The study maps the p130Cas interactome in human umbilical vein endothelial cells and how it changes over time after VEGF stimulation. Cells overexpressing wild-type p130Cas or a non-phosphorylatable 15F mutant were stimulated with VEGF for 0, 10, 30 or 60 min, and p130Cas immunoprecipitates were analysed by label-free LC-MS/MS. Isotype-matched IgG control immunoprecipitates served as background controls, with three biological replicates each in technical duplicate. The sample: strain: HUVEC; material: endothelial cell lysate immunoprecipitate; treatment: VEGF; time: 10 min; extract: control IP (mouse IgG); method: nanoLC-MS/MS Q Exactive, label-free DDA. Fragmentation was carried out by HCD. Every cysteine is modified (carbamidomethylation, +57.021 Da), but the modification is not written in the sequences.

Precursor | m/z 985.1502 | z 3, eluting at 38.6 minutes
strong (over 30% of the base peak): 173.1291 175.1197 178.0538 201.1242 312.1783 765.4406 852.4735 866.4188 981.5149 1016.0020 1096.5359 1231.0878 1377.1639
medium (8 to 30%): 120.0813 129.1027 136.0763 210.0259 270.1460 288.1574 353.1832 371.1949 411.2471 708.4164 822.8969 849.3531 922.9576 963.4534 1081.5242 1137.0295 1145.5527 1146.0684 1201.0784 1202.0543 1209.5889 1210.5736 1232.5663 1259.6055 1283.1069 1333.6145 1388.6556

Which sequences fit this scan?
SLSTFQQMWISKQEYDESGPSIVHR
Assignment confidence: confident, 99%

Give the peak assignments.
imm(F) (120.0813) | imm(Y) (136.0763) | a2 (173.1291) | y1 (175.1197) | b2 (201.1242) | b3-H2O (270.1460) | b3 (288.1574) | y2 (312.1783) | b4-H2O (371.1949) | y3 (411.2471) | y6 (708.4164) | y7 (765.4406) | y14 2+ (822.8969) | y8 (852.4735) | y15 2+ (866.4188) | y16 2+ (922.9576) | y9 (981.5149) | y17 2+ (1016.0020) | y18 2+ (1081.5242) | y10 (1096.5359) | y19-NH3 2+ (1137.0295) | y19 2+ (1145.5527) | y20-NH3 2+ (1201.0784) | y20 2+ (1209.5889) | y11 (1259.6055) | y21 2+ (1283.1069) | y23 2+ (1377.1639) | y12 (1388.6556)

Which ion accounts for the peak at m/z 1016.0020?
The peak at m/z 1016.0020 is the ion y17 2+, which here means the last 17 residues (WISKQEYDESGPSIVHR), charge 2+.

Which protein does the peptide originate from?
Actin, cytoplasmic 2 (ACTG1, P63261), residues 348 to 372; number of other genes with the same peptide: 6.

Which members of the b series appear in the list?
b2 and b3.

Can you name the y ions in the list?
y1, y2, y3, y6, y7, y8, y9, y10, y11, y12, y14, y15, y16, y17, y18, y19, y20, y21 and y23.